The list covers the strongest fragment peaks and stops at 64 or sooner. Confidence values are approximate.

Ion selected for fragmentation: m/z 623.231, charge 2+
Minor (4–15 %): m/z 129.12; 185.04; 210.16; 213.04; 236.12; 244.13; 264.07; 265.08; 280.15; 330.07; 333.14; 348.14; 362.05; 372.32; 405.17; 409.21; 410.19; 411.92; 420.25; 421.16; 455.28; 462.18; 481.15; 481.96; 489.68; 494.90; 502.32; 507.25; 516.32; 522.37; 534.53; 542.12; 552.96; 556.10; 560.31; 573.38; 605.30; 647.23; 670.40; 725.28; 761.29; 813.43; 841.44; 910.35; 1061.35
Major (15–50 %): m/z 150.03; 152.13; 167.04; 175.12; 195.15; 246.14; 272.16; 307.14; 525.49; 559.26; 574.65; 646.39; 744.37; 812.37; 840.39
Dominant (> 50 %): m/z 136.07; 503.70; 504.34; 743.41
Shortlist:
1) AS[Phospho]PS[Phospho]PSPSEAR | 0.99
Formula: C44H74N14O24P2; Monoisotopic mass: 1244.4476 Da; Intensity explained: 36%; Bonds covered: 8 of 10; Protein: Proline-rich transmembrane protein 2 (Prrt2, E9PUL5); Position in protein: 97-107; Organism: Mus musculus; Precursor neutral mass: 1244.447 Da; Order not shown by the fragments: A1-S2, S8-E9
What each peak is: y1 175.12 | y2 246.14 | y5^2+ 280.15 | y7^2+ 372.32 | b4-H3PO4 405.17 | y9-H3PO4^2+ 455.28 | y4 462.18 | b5-H3PO4 502.32 | y9^2+ 504.34 | y5 559.26 | y5 M+1 560.31 | y6 646.39 | y6 M+1 647.23 | y7-H2O 725.28 | y7 743.41 | y7 M+1 744.37 | y8-H3PO4 812.37 | y8-H3PO4 M+1 813.43 | y8 910.35

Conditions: Sampled organism(s): Mus musculus. The mass spectrometer used for acquisition was Orbitrap Fusion Lumos. Fragment m/z values are accurate only to about 0.5.